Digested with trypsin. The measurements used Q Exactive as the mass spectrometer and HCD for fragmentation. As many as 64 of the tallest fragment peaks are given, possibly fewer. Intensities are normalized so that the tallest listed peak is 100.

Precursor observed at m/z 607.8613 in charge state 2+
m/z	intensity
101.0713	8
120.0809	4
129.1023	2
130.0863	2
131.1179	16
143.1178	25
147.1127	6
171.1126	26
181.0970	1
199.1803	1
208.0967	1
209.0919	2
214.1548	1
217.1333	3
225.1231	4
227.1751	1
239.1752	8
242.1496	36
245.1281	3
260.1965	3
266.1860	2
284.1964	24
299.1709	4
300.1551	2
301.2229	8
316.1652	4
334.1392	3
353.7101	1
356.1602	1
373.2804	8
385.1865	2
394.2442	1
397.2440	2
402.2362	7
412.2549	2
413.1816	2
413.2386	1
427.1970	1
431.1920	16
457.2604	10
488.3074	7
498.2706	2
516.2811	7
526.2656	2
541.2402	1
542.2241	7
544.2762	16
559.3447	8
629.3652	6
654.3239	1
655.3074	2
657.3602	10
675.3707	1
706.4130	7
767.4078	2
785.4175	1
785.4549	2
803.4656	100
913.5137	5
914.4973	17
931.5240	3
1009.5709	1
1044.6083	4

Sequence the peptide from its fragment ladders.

The neutral mass is 1213.708 Da for the 2+ precursor at m/z 607.8613.

From the C-terminus, the y series, with water plus one proton (19.018) as its origin:
y1 147.1127: +128.0949 = K
y2 260.1965: +113.0838 = L/I
y3 373.2804: +113.0839 = L/I
y4 488.3074: +115.0270 = D
y5 559.3447: +71.0373 = A
y6 706.4130: +147.0683 = F
y7 803.4656: +97.0526 = P
y8 931.5240: +128.0584 = Q
y9 1044.6083: +113.0843 = L/I
Gap from the last y ion to MH+: 170.11 = a gap that could be A + V, or G + L/I

The b series goes from the N-terminus, and its starting value is a proton (1.007):
b2 171.1126: +170.1053 = a gap that could be A + V, or G + L/I
b3 284.1964: +113.0838 = L/I
b4 412.2549: +128.0585 = Q

Together the steps give [170.1053 Da]LQPFADLLK, with each open stretch written as its mass. L is written for L/I.

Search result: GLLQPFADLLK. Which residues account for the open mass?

170.1053: GL, 170.106 by calculation
Whole peptide: calculated 1213.707 Da, measured 1213.708.

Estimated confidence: 99%
Peak annotations: 101.0713 -> immonium Q | 120.0809 -> immonium F | 129.1023 -> y1-H2O | 130.0863 -> y1-NH3 | 143.1178 -> a2 | 147.1127 -> y1 | 171.1126 -> b2 | 199.1803 -> internal LL-CO | 214.1548 -> internal LQ-CO | 217.1333 -> internal PF-CO | 227.1751 -> internal LL | 242.1496 -> internal LQ | 245.1281 -> internal PF | 260.1965 -> y2 | 266.1860 -> b3-H2O | 284.1964 -> b3 | 300.1551 -> internal ADL | 316.1652 -> internal PFA | 334.1392 -> internal FAD | 353.7101 -> y6²⁺ | 373.2804 -> y3 | 394.2442 -> b4-H2O | 402.2362 -> y7²⁺ | 412.2549 -> b4 | 413.2386 -> internal ADLL | 431.1920 -> internal PFAD | 457.2604 -> y8-H2O²⁺ | 488.3074 -> y4 | 544.2762 -> internal PFADL | 559.3447 -> y5 | 657.3602 -> internal PFADLL | 706.4130 -> y6 | 785.4549 -> y7-H2O | 803.4656 -> y7 | 913.5137 -> y8-H2O | 914.4973 -> y8-NH3 | 931.5240 -> y8 | 1044.6083 -> y9